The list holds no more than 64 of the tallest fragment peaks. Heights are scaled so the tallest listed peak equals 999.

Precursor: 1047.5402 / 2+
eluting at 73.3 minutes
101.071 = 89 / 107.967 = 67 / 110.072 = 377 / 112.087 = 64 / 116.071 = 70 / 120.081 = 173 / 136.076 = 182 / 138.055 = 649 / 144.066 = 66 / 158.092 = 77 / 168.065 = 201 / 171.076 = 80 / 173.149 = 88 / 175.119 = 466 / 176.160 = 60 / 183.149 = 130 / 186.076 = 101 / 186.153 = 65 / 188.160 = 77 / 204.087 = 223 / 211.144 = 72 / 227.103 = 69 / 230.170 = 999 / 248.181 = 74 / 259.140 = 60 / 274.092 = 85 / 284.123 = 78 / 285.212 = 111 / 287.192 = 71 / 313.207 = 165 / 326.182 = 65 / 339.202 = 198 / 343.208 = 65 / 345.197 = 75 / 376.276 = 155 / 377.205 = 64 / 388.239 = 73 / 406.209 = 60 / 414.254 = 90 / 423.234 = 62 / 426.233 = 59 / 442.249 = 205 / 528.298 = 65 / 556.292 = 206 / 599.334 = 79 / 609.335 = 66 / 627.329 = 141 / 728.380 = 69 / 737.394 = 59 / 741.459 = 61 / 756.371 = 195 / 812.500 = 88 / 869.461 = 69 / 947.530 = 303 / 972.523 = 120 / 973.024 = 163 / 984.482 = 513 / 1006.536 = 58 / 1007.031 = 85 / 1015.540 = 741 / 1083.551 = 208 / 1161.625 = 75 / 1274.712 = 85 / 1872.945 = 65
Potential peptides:
- (tmt)-M(ox)ENAELDVPIQSVFTR (secure)
Mods: a TMT 6/10/11-plex tag on the N-terminus and oxidation on M1
Error: -0.4 ppm
Share of listed intensity explained: 51%
Species: Homo sapiens
Observed mass: 2093.066 Da
Residues whose order the peaks leave open: E2-E5, D7-V8, P9-I10, S12-V13, F14-T15
Ions assigned: imm(Q) 101.071, imm(R-NH3) 112.087, imm(F) 120.081, y1-NH3 158.092, y1 175.119, intact tag 230.170, y2-NH3 259.140, b1 377.205, y3-NH3 406.209, y3 423.234, b2-CH4SO 442.249, b3-CH4SO 556.292, y5 609.335, b4-CH4SO 627.329, y6 737.394, b5-CH4SO 756.371, b6-CH4SO 869.461, y8 947.530, b7-CH4SO 984.482, precursor-CH4SO 2+ 1015.540, b8-CH4SO 1083.551, y10 1161.625, y11 1274.712

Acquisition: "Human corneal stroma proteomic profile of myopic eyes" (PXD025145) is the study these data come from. Sampled organism(s): Homo sapiens. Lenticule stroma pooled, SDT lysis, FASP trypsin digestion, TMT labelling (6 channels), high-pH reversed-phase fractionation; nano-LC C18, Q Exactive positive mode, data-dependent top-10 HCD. Experimental condition: run type: fraction series; material: corneal stroma tissue (surgical lenticule); clinical group: myopia; tmt channels: low myopia (3 pools) and high myopia (3 pools); fraction: fraction 5. Protein digestion was performed with trypsin. Fragmentation by HCD; spectra measured on Q Exactive.